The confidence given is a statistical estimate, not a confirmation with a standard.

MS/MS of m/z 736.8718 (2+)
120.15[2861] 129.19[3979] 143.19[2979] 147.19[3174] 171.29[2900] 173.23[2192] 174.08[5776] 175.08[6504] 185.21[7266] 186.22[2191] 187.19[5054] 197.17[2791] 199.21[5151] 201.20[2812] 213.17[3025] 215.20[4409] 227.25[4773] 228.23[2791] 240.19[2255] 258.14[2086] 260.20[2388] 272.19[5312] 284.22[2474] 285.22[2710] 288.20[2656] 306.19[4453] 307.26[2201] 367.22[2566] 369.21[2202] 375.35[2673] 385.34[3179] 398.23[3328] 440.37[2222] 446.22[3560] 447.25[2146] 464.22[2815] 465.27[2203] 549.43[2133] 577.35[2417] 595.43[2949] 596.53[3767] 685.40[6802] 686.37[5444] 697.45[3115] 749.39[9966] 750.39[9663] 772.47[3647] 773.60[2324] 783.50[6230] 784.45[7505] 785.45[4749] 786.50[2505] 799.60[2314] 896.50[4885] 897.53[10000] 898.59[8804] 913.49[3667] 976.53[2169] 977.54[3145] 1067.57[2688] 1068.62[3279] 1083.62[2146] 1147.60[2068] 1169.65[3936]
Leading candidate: SW[Dioxidation]TGILSTGVTYR
Reliability: 40%
Competing matches: anything else - 60%
What each peak is:
175.08  y1
288.20  b2-H2O
306.19  b2
446.22  b4-H2O
464.22  b4
549.43  a5
577.35  b5
595.43  y5
783.50  y7
896.50  y8

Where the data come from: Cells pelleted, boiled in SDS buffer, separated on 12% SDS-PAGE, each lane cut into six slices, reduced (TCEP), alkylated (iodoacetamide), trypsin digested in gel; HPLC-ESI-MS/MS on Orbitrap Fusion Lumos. Sample conditions: organism: Salmonella enterica serovar Typhimurium; material: cells; medium: M9CA medium with glucose. Protein cleavage by trypsin. Mass spectrometer: Orbitrap Fusion Lumos. Expect fragment mass errors of up to 0.5 m/z.